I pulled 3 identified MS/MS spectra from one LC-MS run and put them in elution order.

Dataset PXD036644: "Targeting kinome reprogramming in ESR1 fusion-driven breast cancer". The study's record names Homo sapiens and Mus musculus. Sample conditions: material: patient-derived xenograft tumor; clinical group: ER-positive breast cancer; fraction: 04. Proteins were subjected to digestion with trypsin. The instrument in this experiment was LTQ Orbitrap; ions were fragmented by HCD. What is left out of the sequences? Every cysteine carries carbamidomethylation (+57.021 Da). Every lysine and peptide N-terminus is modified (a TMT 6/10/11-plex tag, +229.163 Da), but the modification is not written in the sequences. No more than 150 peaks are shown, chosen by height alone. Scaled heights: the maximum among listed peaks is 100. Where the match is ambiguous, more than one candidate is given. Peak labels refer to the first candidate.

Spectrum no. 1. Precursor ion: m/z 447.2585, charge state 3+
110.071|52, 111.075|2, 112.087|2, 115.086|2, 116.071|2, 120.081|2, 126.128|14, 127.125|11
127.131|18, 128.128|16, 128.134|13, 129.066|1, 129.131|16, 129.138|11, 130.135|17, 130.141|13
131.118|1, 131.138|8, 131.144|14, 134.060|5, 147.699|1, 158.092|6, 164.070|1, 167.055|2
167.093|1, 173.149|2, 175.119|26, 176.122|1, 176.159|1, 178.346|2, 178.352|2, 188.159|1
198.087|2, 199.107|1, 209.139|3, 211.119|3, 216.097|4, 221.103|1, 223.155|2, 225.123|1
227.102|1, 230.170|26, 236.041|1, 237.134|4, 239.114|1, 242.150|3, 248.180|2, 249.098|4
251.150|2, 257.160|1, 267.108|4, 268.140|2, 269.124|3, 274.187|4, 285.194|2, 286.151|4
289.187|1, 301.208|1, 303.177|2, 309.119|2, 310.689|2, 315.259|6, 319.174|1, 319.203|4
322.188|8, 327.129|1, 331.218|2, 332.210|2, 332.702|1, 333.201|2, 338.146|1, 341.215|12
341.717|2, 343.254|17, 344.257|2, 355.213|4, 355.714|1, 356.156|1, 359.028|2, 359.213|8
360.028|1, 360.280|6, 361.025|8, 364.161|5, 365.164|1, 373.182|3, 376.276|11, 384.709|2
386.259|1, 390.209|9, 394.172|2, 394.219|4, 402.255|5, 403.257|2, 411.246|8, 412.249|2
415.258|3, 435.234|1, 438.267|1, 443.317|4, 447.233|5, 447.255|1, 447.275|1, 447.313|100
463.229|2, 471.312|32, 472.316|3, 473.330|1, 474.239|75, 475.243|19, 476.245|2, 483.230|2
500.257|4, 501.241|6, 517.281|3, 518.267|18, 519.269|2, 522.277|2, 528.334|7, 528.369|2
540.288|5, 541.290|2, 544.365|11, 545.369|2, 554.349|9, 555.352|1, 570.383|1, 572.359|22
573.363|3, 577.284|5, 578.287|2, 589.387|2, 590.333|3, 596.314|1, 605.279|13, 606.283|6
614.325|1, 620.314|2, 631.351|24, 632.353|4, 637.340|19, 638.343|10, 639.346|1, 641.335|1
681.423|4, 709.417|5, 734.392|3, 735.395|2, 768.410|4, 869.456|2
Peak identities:
175.12  y1
303.18  y2
390.21  y3
518.27  y4
631.35  y5
768.41  y6
384.71  y6(2+)
869.46  y7
435.23  y7(2+)
343.25  b1
471.31  b2
572.36  b3
709.42  b4
355.21  b4(2+)
158.09  y1-NH3
286.15  y2-NH3
373.18  y3-NH3
500.26  y4-H2O
501.24  y4-NH3
614.33  y5-NH3
554.35  b3-H2O
315.26  a1
443.32  a2
544.37  a3
681.42  a4
198.09  QS-H2O internal
211.12  TH-CO internal
216.10  QS internal
221.10  TH-H2O internal
223.16  HL-CO internal
239.11  TH internal
242.15  LQ internal
251.15  HL internal
110.07  immonium H
112.09  immonium R-NH3
230.17  tag ion
126.13  tag reporter
127.13  tag reporter
127.13  tag reporter
128.13  tag reporter
128.13  tag reporter
129.13  tag reporter
129.14  tag reporter
130.14  tag reporter
130.14  tag reporter
131.14  tag reporter
131.14  tag reporter
111.08  immonium H M+1
176.12  y1 M+1
344.26  b1 M+1
355.71  b4(2+) M+1
472.32  b2 M+1
519.27  y4 M+1
545.37  a3 M+1
555.35  b3-H2O M+1
573.36  b3 M+1
632.35  y5 M+1
Proposed peptide: LQTHLQSQR, probability 99%
Error: -2.5 ppm; Cleavages seen: 8 of 8; Observed mass: 1338.754 Da
Likely co-fragmented peptide: EDMPPEHVR, charge 3, m/z 446.89; its peaks: y2 274.19, y3 411.25, b2 474.24, y4 540.29, b3 605.28, y5 637.34, y6 734.39

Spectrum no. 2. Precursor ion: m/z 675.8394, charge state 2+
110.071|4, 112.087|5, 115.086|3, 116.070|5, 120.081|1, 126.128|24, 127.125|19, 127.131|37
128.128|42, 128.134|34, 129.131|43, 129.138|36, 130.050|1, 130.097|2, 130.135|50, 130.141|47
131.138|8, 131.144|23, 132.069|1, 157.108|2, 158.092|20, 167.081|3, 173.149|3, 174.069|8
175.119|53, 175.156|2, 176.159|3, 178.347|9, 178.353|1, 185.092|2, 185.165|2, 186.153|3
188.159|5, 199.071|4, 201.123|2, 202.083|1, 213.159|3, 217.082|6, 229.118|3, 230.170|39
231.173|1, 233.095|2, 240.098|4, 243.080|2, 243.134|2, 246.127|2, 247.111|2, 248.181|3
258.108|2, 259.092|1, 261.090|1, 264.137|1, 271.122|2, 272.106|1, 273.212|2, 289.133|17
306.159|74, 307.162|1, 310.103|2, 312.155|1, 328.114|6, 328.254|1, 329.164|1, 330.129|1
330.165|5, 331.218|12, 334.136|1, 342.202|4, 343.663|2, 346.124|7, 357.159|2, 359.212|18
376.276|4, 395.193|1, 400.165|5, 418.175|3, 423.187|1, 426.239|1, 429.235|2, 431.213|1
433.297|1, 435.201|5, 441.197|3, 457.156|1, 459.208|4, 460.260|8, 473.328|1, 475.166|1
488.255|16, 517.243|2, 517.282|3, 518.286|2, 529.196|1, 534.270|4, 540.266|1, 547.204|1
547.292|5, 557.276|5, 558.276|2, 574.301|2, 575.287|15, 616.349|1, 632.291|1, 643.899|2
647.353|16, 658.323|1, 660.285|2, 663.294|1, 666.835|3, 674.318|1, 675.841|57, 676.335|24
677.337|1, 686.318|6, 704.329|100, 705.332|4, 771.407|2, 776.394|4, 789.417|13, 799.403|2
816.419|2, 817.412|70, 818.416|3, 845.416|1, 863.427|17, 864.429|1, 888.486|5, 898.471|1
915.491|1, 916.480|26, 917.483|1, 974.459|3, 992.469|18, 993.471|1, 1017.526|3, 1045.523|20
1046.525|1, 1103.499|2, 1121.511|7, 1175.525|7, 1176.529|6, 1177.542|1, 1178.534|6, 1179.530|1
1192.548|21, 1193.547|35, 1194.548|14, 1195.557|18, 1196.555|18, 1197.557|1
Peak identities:
175.12  y1
306.16  y2
435.20  y3
534.27  y4
647.35  y5
776.39  y6
863.43  y7
992.47  y8
359.21  b1
488.26  b2
575.29  b3
704.33  b4
817.41  b5
916.48  b6
1045.52  b7
157.11  y1-H2O
158.09  y1-NH3
289.13  y2-NH3
418.18  y3-NH3
517.24  y4-NH3
845.42  y7-H2O
974.46  y8-H2O
557.28  b3-H2O
686.32  b4-H2O
799.40  b5-H2O
898.47  b6-H2O
331.22  a1
460.26  a2
547.29  a3
676.34  a4
789.42  a5
888.49  a6
1017.53  a7
666.84  prec-H2O(2+)
675.84  prec(2+)
185.17  LV-CO internal
199.07  ES-H2O internal
201.12  VE-CO internal
213.16  LV internal
217.08  ES internal
229.12  VE internal
233.10  EM-CO internal
243.08  EM-H2O internal
243.13  EL internal
261.09  EM internal
312.16  SEL-H2O internal
328.11  ESE-H2O internal
330.17  SEL internal
342.20  ELV internal
346.12  ESE internal
429.24  SELV internal
459.21  ESEL internal
112.09  immonium R-NH3
230.17  tag ion
126.13  tag reporter
127.13  tag reporter
127.13  tag reporter
128.13  tag reporter
128.13  tag reporter
129.13  tag reporter
129.14  tag reporter
130.14  tag reporter
130.14  tag reporter
131.14  tag reporter
131.14  tag reporter
231.17  tag ion M+1
307.16  y2 M+1
558.28  b3-H2O M+1
677.34  a4 M+1
705.33  b4 M+1
818.42  b5 M+1
864.43  y7 M+1
917.48  b6 M+1
993.47  y8 M+1
1046.53  b7 M+1
Proposed peptide: EESELVEMR, probability 99%
Error: -4.2 ppm; Cleavages seen: 8 of 8; Protein match: Fucose-1-phosphate guanylyltransferase (FPGT, O14772); Position in protein: 339-347; Protein's organism: Homo sapiens; Observed mass: 1349.664 Da

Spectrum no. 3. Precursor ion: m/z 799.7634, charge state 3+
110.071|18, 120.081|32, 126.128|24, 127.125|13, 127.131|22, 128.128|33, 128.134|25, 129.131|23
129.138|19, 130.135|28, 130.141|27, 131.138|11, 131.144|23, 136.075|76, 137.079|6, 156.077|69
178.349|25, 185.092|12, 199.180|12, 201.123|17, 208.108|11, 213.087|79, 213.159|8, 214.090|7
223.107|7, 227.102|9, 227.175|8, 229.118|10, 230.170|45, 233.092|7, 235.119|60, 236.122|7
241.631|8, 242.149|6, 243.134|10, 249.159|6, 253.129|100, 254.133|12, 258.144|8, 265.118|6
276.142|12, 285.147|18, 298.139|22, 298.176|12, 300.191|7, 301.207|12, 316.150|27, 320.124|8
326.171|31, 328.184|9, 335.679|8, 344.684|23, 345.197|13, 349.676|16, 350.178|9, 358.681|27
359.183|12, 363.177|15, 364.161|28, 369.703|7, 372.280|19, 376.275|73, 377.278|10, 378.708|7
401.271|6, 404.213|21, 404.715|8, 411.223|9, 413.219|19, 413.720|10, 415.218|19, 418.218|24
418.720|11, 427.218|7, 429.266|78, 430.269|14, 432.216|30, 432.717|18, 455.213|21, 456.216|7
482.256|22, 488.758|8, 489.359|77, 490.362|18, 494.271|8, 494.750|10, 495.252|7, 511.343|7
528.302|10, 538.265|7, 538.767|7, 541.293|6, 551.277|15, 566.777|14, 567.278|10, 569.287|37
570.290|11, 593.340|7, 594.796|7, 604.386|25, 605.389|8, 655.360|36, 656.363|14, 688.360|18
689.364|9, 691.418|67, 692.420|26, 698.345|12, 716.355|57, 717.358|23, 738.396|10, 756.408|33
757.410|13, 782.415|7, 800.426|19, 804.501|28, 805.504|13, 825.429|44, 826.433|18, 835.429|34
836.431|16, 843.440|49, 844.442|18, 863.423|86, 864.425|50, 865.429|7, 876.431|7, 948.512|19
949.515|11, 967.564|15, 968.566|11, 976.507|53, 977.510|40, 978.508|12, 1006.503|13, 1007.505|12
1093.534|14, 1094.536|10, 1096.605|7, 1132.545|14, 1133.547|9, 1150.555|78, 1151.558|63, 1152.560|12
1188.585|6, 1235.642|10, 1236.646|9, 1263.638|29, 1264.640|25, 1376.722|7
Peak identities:
376.28  y1
489.36  y2
604.39  y3
691.42  y4
804.50  y5
967.56  y6
1096.61  y7
345.20  b1
482.26  b2
241.63  b2(2+)
569.29  b3
285.15  b3(2+)
716.36  b4
358.68  b4(2+)
863.42  b5
432.22  b5(2+)
976.51  b6
488.76  b6(2+)
1188.59  b8
594.80  b8(2+)
551.28  b3-H2O
276.14  b3-H2O(2+)
698.35  b4-H2O
349.68  b4-H2O(2+)
541.29  a3
688.36  a4
835.43  a5
948.51  a6
298.14  LSD-H2O internal
316.15  LSD internal
326.17  IPD internal
455.21  PDIE internal
110.07  immonium H
120.08  immonium F
136.08  immonium Y
230.17  tag ion
126.13  tag reporter
127.13  tag reporter
127.13  tag reporter
128.13  tag reporter
128.13  tag reporter
129.13  tag reporter
129.14  tag reporter
130.14  tag reporter
130.14  tag reporter
131.14  tag reporter
131.14  tag reporter
137.08  immonium Y M+1
350.18  b4-H2O(2+) M+1
359.18  b4(2+) M+1
377.28  y1 M+1
432.72  b5(2+) M+1
456.22  PDIE internal M+1
490.36  y2 M+1
570.29  b3 M+1
605.39  y3 M+1
689.36  a4 M+1
692.42  y4 M+1
717.36  b4 M+1
805.50  y5 M+1
836.43  a5 M+1
864.43  b5 M+1
865.43  b5 M+2
949.52  a6 M+1
968.57  y6 M+1
977.51  b6 M+1
978.51  b6 M+2
Proposed peptide: DHSFFIPDIEYLSDIK, probability 99%
Error: +0.6 ppm; Cleavages seen: 14 of 15; Protein match: Cytoplasmic 60S subunit biogenesis factor ZNF622 (ZNF622, Q969S3); Position in protein: 274-289; Protein's organism: Homo sapiens; Observed mass: 2396.268 Da